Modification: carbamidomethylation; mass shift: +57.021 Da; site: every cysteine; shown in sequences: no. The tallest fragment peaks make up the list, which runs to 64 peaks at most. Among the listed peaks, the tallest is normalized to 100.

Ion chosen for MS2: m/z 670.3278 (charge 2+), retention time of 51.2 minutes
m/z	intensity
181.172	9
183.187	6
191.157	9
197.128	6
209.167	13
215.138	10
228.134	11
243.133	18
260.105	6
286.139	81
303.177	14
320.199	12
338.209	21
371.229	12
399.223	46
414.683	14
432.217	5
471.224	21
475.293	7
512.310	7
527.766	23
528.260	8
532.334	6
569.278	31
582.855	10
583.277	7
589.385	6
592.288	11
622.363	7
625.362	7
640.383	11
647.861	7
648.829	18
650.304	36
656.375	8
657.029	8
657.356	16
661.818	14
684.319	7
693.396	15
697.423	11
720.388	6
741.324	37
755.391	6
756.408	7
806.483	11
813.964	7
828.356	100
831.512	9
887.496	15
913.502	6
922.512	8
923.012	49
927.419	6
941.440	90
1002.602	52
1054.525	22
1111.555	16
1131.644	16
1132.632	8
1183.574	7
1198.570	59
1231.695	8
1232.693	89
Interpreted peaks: 215.138 int(EI-CO); 243.133 int(EI); 286.139 b2; 303.177 y2; 371.229 a3; 399.223 b3; 414.683 y7²⁺; 432.217 y3; 471.224 y8²⁺; 512.310 b4; 527.766 y9²⁺; 569.278 y4; 583.277 b10²⁺; 592.288 y10²⁺; 661.818 parent-NH3²⁺; 741.324 y6; 828.356 y7; 941.440 y8; 1054.525 y9; 1183.574 y10
ID: (carb)-LEILSGDHEQR, good, 90%
Mods: carbamylation on the N-terminus
Chemical formula: C55H90N18O21
Theoretical neutral mass: 1338.6528 Da
Error: -8.8 ppm
Intensity explained: 46%
Species: Homo sapiens
Residues whose order the peaks leave open: G6-D7

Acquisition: The origin of the sample is Homo sapiens. Conditions of this sample: strain: BT-474; material: cultured breast cancer cells; extract: full proteome, hydrophilic strong anion exchange fractionation; fraction: 15. The protease used was trypsin. Precursor fragmentation: HCD.